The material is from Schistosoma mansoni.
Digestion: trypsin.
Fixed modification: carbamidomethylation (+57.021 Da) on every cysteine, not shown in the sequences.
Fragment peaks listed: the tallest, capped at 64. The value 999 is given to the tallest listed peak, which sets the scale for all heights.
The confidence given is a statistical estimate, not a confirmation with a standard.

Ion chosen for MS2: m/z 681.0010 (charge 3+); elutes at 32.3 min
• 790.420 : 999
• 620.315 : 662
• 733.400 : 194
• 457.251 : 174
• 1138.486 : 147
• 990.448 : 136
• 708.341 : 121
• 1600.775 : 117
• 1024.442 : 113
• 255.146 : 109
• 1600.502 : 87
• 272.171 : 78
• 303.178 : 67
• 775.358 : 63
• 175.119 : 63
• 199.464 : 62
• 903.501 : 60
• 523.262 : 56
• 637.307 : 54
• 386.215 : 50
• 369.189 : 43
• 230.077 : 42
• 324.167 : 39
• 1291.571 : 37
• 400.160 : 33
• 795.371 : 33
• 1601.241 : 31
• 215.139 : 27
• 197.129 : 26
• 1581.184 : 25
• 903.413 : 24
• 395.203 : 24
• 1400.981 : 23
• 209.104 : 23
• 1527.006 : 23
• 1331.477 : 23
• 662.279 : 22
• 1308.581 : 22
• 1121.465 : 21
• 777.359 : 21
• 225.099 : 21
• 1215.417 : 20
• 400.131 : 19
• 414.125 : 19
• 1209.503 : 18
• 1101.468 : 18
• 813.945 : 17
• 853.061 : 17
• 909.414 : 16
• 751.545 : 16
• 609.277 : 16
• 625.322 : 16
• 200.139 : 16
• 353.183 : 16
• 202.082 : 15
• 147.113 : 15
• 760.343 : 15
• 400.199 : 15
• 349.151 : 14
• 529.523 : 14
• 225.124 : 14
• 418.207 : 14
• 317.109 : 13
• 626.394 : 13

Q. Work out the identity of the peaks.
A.
y1 175.119
y2 272.171
y3 386.215
y4 457.251
y5 620.315
y6 733.400
y7 790.420
y8 903.501
b3 324.167
b4 395.203
b5 523.262
b6 637.307
b7 708.341
b8 795.371
b9 909.414
b10 1024.442
b11 1138.486
b13 1308.581
y2-NH3 255.146
y3-NH3 369.189
b8-H2O 777.359
b11-NH3 1121.465
b13-NH3 1291.571
int SN 202.082
int HA 209.104
int SH 225.099
int ND 230.077
int SND 317.109
int YAN 349.151

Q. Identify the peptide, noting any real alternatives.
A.
1. VSHAQNASNDNLGIYANPR [0.99]